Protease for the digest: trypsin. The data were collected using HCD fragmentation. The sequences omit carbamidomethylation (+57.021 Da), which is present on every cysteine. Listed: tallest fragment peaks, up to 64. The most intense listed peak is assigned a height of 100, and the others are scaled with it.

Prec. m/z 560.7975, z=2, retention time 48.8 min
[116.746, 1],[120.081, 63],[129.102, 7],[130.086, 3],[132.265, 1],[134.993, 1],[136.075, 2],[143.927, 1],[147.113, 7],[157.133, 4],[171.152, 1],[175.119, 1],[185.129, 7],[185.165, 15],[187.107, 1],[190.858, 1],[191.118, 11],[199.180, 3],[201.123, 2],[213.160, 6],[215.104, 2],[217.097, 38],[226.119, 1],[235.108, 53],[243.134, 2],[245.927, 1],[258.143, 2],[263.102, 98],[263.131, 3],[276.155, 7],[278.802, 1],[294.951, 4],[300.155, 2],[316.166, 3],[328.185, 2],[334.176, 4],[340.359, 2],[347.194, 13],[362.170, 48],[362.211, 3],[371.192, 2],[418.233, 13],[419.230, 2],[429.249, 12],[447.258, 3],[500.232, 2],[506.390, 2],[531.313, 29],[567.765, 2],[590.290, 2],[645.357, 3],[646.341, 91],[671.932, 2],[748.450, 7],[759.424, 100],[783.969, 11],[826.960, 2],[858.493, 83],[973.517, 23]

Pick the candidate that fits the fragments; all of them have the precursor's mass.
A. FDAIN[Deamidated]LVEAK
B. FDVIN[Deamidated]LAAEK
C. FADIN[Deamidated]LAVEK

FDVIN[Deamidated]LAAEK, option B.

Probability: 99%
Fragment annotation: y1 147.113, y2 276.155, y3 347.194, y4 418.233, y5 531.313, y6 646.341, y7 759.424, y8 858.493, y9 973.517, b2 263.102, b3 362.170, y1-H2O 129.102, y1-NH3 130.086, y2-H2O 258.143, a2 235.108, a3 334.176, internal LA-CO 157.133, internal LA 185.129, internal VI-CO 185.165, internal DV-CO 187.107, internal VI 213.160, internal DV 215.104, internal N[Deamidated]LA 300.155, internal DVI 328.185, internal N[Deamidated]LAA 371.192, Imm-F 120.081